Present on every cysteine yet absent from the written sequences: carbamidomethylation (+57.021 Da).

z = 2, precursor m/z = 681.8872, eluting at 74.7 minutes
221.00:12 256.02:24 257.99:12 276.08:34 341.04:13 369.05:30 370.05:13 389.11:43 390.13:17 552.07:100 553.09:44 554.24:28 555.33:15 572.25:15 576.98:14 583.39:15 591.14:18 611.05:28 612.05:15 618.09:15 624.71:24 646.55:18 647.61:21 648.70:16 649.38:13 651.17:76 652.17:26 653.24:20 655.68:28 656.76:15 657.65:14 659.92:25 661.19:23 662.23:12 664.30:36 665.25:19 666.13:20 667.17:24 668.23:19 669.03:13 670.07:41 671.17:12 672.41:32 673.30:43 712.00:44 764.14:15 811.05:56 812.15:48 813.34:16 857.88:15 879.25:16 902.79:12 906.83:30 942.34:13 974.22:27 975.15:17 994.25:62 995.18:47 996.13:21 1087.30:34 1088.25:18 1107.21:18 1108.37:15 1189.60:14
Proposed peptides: {"AALLDDIVYITR": "firm, 99%"}
Modifications: none
Intensity explained: 49%
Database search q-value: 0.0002
Precursor neutral mass: 1361.760 Da
Identified fragments:
| m/z | ion |
|---|---|
| 552.07 | y4 |
| 651.17 | y5 |
| 994.25 | y8 |
| 811.05 | b8 |
| 995.18 | y8 iso1 |
| 553.09 | y4 iso1 |
| 712.00 | b7 |
| 389.11 | y3 |
| 1087.30 | b10 |
| 276.08 | y2 |
| 672.41 | parent-H2O(2+) |
| 369.05 | b4 |
| 974.22 | b9 |
| 652.17 | y5 iso1 |
| 256.02 | b3 |
| 1088.25 | b10 iso1 |
| 1107.21 | y9 |
| 975.15 | b9 iso1 |
| 879.25 | y7 |
| 1108.37 | y9 iso1 |
| 764.14 | y6 |
| 341.04 | a4 |
| 257.99 | y2-H2O |

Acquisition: Protease used: trypsin. Precursor fragmentation: CID. Fragment m/z values are accurate only to about 0.5.